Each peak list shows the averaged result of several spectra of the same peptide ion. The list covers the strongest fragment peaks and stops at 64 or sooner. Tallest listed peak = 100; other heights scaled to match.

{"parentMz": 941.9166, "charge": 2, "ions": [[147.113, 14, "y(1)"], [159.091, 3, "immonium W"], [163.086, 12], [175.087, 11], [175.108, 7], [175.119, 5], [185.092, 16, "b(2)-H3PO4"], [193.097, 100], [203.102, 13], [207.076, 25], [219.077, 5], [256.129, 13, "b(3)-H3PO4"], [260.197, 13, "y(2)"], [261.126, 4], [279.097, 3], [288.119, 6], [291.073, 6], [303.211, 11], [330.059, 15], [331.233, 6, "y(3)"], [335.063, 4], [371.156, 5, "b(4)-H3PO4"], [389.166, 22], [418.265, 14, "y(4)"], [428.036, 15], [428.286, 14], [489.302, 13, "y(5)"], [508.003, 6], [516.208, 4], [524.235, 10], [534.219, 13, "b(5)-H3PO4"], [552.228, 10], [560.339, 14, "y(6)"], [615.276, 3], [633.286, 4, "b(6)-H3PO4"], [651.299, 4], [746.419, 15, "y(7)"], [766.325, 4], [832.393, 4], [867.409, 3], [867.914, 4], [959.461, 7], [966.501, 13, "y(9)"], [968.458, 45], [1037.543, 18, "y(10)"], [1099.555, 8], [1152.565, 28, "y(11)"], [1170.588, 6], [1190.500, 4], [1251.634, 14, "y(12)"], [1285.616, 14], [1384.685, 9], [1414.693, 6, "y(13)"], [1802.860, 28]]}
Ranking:
  TT(ph)ADYVDAGYWAASAIK, 0.55
  T(ph)TADYVDAGYWAASAIK, 0.40
Same sequence; the site is what is uncertain.
Source protein: Phosphoserine aminotransferase (serC, P23721)
Protein's organism: Escherichia coli

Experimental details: Organism: Escherichia coli. Peptide fragmentation: HCD.